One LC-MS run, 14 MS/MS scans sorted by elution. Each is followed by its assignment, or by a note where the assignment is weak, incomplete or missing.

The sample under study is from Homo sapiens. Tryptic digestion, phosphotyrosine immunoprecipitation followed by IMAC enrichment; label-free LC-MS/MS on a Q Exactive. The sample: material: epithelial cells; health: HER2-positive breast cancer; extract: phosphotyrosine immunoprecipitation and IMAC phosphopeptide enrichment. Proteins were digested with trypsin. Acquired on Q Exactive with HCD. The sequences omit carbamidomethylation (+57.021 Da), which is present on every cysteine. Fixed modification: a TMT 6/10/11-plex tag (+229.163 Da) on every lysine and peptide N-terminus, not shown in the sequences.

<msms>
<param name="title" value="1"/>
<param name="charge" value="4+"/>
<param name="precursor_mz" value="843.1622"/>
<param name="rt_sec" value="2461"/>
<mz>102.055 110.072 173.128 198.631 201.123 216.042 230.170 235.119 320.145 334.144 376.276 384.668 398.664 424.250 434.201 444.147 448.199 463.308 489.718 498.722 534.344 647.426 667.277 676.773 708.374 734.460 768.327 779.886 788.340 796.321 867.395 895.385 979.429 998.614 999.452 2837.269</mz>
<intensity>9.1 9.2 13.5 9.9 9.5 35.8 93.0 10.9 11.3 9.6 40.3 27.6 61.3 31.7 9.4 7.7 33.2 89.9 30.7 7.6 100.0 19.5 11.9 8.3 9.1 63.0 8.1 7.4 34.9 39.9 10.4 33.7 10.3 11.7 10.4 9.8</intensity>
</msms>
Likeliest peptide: GHY[Phospho]EVT[Phospho]GSDDETGKLQGSGVSLASK
Estimated probability: 55%
Not ruled out: GHY[Phospho]EVTGS[Phospho]DDETGKLQGSGVSLASK (30%); GHY[Phospho]EVTGSDDETGKLQGS[Phospho]GVSLASK (5%)
Fragment ions for the first candidate:
mz,ion
376.276,y1
463.308,y2
534.344,y3
647.426,y4
734.460,y5
424.250,b2
667.277,b3
334.144,b3^2+
796.321,b4
398.664,b4^2+
895.385,b5
448.199,b5^2+
489.718,b6-H3PO4^2+
676.773,b10-H3PO4^2+
768.327,a4
867.395,a5
173.128,int. SL-CO
201.123,int. SL
102.055,Imm-E
110.072,Imm-H
216.042,Imm-Y(ph)
230.170,cleaved tag

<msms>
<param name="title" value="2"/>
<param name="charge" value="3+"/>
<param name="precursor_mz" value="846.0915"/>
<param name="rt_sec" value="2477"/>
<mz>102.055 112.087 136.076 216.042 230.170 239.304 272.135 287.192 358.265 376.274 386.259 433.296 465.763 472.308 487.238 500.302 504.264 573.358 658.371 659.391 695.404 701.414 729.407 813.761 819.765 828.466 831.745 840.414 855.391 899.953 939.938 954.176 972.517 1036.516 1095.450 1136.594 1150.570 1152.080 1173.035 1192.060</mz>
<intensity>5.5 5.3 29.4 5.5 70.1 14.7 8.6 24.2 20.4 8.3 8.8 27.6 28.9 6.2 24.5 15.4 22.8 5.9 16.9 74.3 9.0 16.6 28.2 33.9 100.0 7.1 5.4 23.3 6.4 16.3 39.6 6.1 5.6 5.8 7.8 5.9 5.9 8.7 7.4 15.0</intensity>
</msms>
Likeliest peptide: GVNTGAVGSYIY[Phospho]DRDPEGK
Estimated probability: 50%
Not ruled out: GVNTGAVGSY[Phospho]IYDRDPEGK (50%)
Fragment ions for the first candidate:
mz,ion
376.274,y1
433.296,y2
659.391,y4
465.763,y6^2+
939.938,y14^2+
287.192,b1
386.259,b2
500.302,b3
658.371,b5
729.407,b6
828.466,b7
358.265,a2
472.308,a3
701.414,a6
840.414,precursor-NH3^3+
272.135,int. DR
102.055,Imm-E
112.087,Imm-R-NH3
136.076,Imm-Y
216.042,Imm-Y(ph)
230.170,cleaved tag

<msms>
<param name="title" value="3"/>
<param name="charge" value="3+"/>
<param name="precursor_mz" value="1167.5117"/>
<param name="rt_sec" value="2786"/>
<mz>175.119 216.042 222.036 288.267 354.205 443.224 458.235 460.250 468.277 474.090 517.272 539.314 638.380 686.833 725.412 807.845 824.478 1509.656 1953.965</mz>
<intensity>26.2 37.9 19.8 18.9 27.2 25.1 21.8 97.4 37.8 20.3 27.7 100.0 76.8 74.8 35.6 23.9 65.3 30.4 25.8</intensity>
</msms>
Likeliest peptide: THAVSVSETDDY[Phospho]AEIIDEEDTYTM[Oxidation]PSTR
Estimated probability: 50%
Not ruled out: THAVSVSET[Phospho]DDYAEIIDEEDTYTM[Oxidation]PSTR (20%); THAVSVS[Phospho]ETDDYAEIIDEEDTYTM[Oxidation]PSTR (15%)
Fragment ions for the first candidate:
mz,ion
175.119,y1
460.250,y4
468.277,b2
539.314,b3
638.380,b4
725.412,b5
824.478,b6
807.845,b12^2+
443.224,y4-NH3
1509.656,y13-CH4SO
354.205,b5-H2O^2+
474.090,int. DDY[Phospho]
216.042,Imm-Y(ph)

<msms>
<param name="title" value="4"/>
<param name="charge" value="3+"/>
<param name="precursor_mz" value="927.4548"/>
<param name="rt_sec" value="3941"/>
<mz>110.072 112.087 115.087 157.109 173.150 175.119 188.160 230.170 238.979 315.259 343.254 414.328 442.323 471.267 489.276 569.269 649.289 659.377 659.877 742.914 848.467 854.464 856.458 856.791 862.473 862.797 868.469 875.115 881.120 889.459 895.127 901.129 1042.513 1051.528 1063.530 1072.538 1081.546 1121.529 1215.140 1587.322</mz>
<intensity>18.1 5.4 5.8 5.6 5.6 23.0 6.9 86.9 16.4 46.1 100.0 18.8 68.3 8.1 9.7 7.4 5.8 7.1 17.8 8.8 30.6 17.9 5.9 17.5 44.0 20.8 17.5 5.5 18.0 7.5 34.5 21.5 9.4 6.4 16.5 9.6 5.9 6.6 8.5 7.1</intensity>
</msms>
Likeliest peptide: LVPTGPTHREPS[Phospho]PVRY[Phospho]DNLSR
Estimated probability: 45%
Not ruled out: LVPTGPTHREPS[Phospho]PVRYDNLS[Phospho]R (15%); LVPTGPTHREPSPVRY[Phospho]DNLS[Phospho]R (10%); LVPT[Phospho]GPTHREPSPVRY[Phospho]DNLSR (5%)
Fragment ions for the first candidate:
mz,ion
175.119,y1
489.276,y4
343.254,b1
442.323,b2
659.377,b10^2+
889.459,b14^2+
157.109,y1-H2O
471.267,y4-H2O
315.259,a1
414.328,a2
110.072,Imm-H
112.087,Imm-R-NH3
230.170,cleaved tag

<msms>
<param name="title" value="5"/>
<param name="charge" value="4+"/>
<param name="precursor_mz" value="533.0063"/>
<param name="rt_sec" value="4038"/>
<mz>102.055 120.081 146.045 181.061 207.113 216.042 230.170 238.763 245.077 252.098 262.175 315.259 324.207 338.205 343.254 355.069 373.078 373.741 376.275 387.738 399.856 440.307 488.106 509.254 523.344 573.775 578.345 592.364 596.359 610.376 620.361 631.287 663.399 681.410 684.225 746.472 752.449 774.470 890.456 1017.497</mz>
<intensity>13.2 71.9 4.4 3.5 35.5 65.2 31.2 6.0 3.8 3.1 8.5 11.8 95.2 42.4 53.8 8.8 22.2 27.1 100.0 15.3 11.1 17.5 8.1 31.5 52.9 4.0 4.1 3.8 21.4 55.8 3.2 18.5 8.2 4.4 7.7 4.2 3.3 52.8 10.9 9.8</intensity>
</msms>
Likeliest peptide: LPSS[Phospho]PVY[Phospho]EDAASFK
Estimated probability: 75%
Not ruled out: LPS[Phospho]SPVY[Phospho]EDAASFK (20%)
Fragment ions for the first candidate:
mz,ion
376.275,y1
523.344,y2
262.175,y2^2+
610.376,y3
681.410,y4
752.449,y5
343.254,b1
440.307,b2
890.456,b6
592.364,y3-H2O
663.399,y4-H2O
596.359,b4-H3PO4
315.259,a1
245.077,int. ED
355.069,int. Y[Phospho]E-H2O
373.078,int. Y[Phospho]E
488.106,int. Y[Phospho]ED
684.225,int. PVY[Phospho]ED
102.055,Imm-E
120.081,Imm-F
216.042,Imm-Y(ph)
230.170,cleaved tag

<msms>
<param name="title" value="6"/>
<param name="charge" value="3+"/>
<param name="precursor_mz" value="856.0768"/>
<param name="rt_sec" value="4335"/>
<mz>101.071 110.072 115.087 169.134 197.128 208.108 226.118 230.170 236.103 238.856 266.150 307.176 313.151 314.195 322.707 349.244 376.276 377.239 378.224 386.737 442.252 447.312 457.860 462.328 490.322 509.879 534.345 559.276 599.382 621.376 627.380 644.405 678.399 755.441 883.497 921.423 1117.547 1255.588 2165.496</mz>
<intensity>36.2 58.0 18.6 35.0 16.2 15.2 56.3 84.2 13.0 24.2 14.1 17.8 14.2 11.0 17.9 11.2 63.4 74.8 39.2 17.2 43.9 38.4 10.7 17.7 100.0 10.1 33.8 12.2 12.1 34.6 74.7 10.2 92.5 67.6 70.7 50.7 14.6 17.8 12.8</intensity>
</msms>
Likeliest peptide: FIHQQPQSSS[Phospho]PVY[Phospho]GSSAK
Estimated probability: 60%
Not ruled out: FIHQQPQS[Phospho]SSPVY[Phospho]GSSAK (20%); FIHQQPQSS[Phospho]SPVY[Phospho]GSSAK (20%)
Fragment ions for the first candidate:
mz,ion
376.276,y1
447.312,y2
534.345,y3
621.376,y4
678.399,y5
921.423,y6
1117.547,y8
559.276,y8^2+
377.239,b1
490.322,b2
627.380,b3
314.195,b3^2+
755.441,b4
378.224,b4^2+
883.497,b5
442.252,b5^2+
349.244,a1
462.328,a2
599.382,a3
169.134,int. PV-CO
197.128,int. PV
226.118,int. QP
313.151,int. PQS
101.071,Imm-Q
110.072,Imm-H
230.170,cleaved tag

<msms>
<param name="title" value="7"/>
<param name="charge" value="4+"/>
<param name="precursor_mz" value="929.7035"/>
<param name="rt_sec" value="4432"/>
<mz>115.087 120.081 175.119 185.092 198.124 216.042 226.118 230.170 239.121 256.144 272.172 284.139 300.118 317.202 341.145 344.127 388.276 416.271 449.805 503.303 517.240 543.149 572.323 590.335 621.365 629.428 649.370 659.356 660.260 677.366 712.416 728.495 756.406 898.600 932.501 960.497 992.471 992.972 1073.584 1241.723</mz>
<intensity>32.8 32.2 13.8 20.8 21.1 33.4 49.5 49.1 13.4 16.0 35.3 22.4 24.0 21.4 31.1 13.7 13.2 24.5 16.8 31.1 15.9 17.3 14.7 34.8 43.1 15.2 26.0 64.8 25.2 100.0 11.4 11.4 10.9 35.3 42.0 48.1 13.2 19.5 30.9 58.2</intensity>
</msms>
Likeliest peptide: SVSSSPWLPQDGFDPSDY[Phospho]AEPMDAVVKPR
Estimated probability: 80%
Not ruled out: SVSSSPWLPQDGFDPS[Phospho]DYAEPMDAVVKPR (20%)
Fragment ions for the first candidate:
mz,ion
175.119,y1
272.172,y2
629.428,y3
728.495,y4
898.600,y6
449.805,y6^2+
1241.723,y9
621.365,y9^2+
992.471,y15^2+
317.202,b1
416.271,b2
503.303,b3
590.335,b4
677.366,b5
960.497,b7
1073.584,b8
572.323,b4-H2O
659.356,b5-H2O
756.406,b6-H2O
388.276,a2
649.370,a5
932.501,a7
185.092,int. SP
198.124,int. PQ-CO
226.118,int. PQ
256.144,int. PW-CO
284.139,int. PW
300.118,int. DPS
341.145,int. PQD
344.127,int. PMD
543.149,int. PSDY[Phospho]
660.260,int. PQDGFD
120.081,Imm-F
216.042,Imm-Y(ph)
230.170,cleaved tag
992.972,y15^2+ isotope

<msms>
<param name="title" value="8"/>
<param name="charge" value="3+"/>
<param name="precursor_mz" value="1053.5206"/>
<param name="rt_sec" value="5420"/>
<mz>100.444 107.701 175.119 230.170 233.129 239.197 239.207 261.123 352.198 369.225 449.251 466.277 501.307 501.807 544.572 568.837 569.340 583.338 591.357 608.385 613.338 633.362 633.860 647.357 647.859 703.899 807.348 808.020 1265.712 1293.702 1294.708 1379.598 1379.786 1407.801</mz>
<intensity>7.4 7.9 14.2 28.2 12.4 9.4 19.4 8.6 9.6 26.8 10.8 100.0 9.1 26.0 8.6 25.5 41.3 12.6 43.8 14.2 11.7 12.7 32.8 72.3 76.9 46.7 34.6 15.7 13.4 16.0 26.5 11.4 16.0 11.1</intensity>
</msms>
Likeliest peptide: VKEEGYELPYNPATDDY[Phospho]AVPPPR
Estimated probability: 60%
Not ruled out: VKEEGYELPY[Phospho]NPATDDYAVPPPR (20%)
Fragment ions for the first candidate:
mz,ion
175.119,y1
369.225,y3
466.277,y4
501.307,b5^2+
1293.702,b7
647.357,b7^2+
703.899,b8^2+
352.198,y3-NH3
449.251,y4-NH3
1265.712,a7
230.170,cleaved tag
647.859,b7^2+ isotope

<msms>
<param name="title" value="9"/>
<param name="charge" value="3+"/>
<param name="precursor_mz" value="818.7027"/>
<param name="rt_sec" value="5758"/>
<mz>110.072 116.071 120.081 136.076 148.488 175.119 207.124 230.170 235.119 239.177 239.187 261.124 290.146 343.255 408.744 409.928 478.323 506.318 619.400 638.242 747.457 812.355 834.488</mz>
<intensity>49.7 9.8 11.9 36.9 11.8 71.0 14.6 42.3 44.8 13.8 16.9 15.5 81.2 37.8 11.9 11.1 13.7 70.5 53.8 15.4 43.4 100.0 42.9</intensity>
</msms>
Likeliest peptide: LYLQSPHSY[Phospho]EDPYFDDR
Estimated probability: 85%
Not ruled out: LYLQSPHS[Phospho]YEDPYFDDR (10%)
Modifications: phosphorylation on Y9
Molecular formula: C106[13C]4H154N24[15N]O37P
Fragment ions for the first candidate:
mz,ion
175.119,y1
290.146,y2
812.355,y6
343.255,b1
506.318,b2
619.400,b3
747.457,b4
834.488,b5
478.323,a2
207.124,int. PH-CO
235.119,int. PH
261.124,int. PY
638.242,int. PYFDD
110.072,Imm-H
120.081,Imm-F
136.076,Imm-Y
230.170,cleaved tag

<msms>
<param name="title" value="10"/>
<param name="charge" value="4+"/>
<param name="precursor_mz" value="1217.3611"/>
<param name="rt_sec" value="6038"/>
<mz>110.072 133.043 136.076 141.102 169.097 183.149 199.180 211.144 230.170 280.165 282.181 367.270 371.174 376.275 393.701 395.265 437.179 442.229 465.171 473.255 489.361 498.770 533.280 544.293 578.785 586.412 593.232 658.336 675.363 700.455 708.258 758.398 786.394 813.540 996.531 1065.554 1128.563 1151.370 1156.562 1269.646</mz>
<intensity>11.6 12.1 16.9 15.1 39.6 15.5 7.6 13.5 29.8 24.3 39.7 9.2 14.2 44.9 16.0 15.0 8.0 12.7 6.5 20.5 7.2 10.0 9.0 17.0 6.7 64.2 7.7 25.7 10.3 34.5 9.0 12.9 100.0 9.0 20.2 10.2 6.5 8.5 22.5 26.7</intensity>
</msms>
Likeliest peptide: NEANQPLCLPALLIYTEASDYIPDDHQDY[Phospho]AEALINPIK
Estimated probability: 30%
Not ruled out: NEANQPLCLPALLIYTEASDY[Phospho]IPDDHQDYAEALINPIK (25%); NEANQPLCLPALLIY[Phospho]TEASDYIPDDHQDYAEALINPIK (20%); NEANQPLCLPALLIYTEAS[Phospho]DYIPDDHQDYAEALINPIK (5%)
Fragment ions for the first candidate:
mz,ion
376.275,y1
489.361,y2
586.412,y3
700.455,y4
813.540,y5
473.255,b2
544.293,b3
658.336,b4
786.394,b5
996.531,b7
1156.562,b8
1269.646,b9
758.398,a5
1128.563,a8
141.102,int. PA-CO
169.097,int. PA
183.149,int. PL-CO
211.144,int. PL
282.181,int. LPA
371.174,int. PLC
395.265,int. LPAL
465.171,int. PDDH
593.232,int. PDDHQ
708.258,int. PDDHQD
110.072,Imm-H
133.043,Imm-C(cam)
136.076,Imm-Y
230.170,cleaved tag

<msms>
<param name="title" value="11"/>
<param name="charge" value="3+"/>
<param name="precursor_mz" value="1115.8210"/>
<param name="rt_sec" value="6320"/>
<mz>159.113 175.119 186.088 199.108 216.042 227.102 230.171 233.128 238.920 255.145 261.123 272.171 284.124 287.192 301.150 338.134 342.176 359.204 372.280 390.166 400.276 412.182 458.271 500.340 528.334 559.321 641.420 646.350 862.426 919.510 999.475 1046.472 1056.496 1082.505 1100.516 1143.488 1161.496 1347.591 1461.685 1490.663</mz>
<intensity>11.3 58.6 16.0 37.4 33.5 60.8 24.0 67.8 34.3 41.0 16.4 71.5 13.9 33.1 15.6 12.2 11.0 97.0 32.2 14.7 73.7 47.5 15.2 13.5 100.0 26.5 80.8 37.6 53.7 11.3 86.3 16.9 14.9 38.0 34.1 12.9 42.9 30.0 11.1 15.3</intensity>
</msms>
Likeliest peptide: GIQLY[Phospho]DTPYEPEGQSVDS[Phospho]DSESTVSPR
Estimated probability: 95%
Modifications: phosphorylation on Y5 and phosphorylation on S18
Molecular formula: C133[13C]4H212N33[15N]O59P2
Fragment ions:
mz,ion
175.119,y1
272.171,y2
359.204,y3
458.271,y4
559.321,y5
646.350,y6
862.426,y8
287.192,b1
400.276,b2
528.334,b3
641.420,b4
999.475,b6
1100.516,b7
255.145,y2-NH3
342.176,y3-NH3
1046.472,y10-H3PO4
1161.496,y11-H3PO4
1347.591,y13-H3PO4
1082.505,b7-H2O
372.280,a2
500.340,a3
186.088,int. GQ
199.108,int. TP
227.102,int. EP
233.128,int. PY-CO
261.123,int. PY
284.124,int. PEG
390.166,int. PYE
412.182,int. PEGQ
216.042,Imm-Y(ph)
230.171,cleaved tag

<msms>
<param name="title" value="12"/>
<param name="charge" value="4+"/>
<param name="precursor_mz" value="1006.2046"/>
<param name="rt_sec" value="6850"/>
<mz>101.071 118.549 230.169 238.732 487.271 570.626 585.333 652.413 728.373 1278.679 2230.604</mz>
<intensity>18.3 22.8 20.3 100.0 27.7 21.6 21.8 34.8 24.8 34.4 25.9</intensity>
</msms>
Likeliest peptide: QEPSGMAEGATTTDVDAGS[Phospho]LSY[Phospho]WPGQSEQPAPVLR
Estimated probability: 10%
Not ruled out: QEPSGMAEGATTTDVDAGSLS[Phospho]Y[Phospho]WPGQSEQPAPVLR (10%); QEPSGMAEGAT[Phospho]TTDVDAGSLSY[Phospho]WPGQSEQPAPVLR (5%); QEPSGMAEGATTT[Phospho]DVDAGSLSY[Phospho]WPGQSEQPAPVLR (5%)
Fragment ions for the first candidate:
mz,ion
652.413,y6
1278.679,y12
487.271,b2
728.373,b5
101.071,Imm-Q
230.169,cleaved tag

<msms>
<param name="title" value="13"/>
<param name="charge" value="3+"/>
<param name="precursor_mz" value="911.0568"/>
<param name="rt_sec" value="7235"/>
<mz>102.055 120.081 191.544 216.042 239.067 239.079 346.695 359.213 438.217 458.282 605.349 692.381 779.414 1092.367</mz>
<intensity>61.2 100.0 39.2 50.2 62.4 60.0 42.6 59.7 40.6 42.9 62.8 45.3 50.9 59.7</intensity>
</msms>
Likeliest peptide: EVFSSCSSEVVLSGDDEEY[Phospho]QR
Estimated probability: 85%
Modifications: phosphorylation on Y19
Molecular formula: C108[13C]4H173N27[15N]O47PS
Fragment ions:
mz,ion
359.213,b1
458.282,b2
605.349,b3
692.381,b4
779.414,b5
102.055,Imm-E
120.081,Imm-F
216.042,Imm-Y(ph)

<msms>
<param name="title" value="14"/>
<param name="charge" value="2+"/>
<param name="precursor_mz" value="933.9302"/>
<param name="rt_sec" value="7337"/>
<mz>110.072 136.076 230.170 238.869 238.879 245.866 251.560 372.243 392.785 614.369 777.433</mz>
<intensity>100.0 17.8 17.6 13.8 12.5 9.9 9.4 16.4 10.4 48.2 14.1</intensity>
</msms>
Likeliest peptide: AALEYLGSFDHY[Phospho]AT
Estimated probability: 45%
Not ruled out: AALEYLGS[Phospho]FDHYAT (10%)
Fragment ions for the first candidate:
mz,ion
372.243,b2
614.369,b4
777.433,b5
110.072,Imm-H
136.076,Imm-Y
230.170,cleaved tag